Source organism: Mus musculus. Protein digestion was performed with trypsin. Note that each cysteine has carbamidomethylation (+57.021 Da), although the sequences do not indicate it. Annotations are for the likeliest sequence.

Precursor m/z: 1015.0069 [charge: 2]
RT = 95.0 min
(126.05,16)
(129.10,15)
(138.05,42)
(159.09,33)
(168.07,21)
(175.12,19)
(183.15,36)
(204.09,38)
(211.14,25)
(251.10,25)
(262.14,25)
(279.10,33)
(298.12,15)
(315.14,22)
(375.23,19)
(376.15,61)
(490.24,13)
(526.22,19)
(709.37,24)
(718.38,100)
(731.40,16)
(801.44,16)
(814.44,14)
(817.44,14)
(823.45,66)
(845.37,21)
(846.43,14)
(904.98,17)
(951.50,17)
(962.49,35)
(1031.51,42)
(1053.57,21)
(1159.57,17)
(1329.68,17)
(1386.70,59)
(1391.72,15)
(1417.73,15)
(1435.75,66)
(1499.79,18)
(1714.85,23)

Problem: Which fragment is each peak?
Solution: 175.12 y1 +R; 731.40 y6; 846.43 y7 +D; 1031.51 y9 +GQ; 1159.57 y10 +Q; 1329.68 y12 +GL; 1386.70 y13 +G; 1499.79 y14 +L; 1714.85 y16 +SQ; 315.14 b2 +WQ; 298.12 b2-NH3; 159.09 Imm-W

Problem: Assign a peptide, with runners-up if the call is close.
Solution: {"WQSQLGGLQGQDLSQVER": "high"}

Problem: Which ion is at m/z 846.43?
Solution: The peak at m/z 846.43 is y7: the last 7 residues (DLSQVER), charge 1+.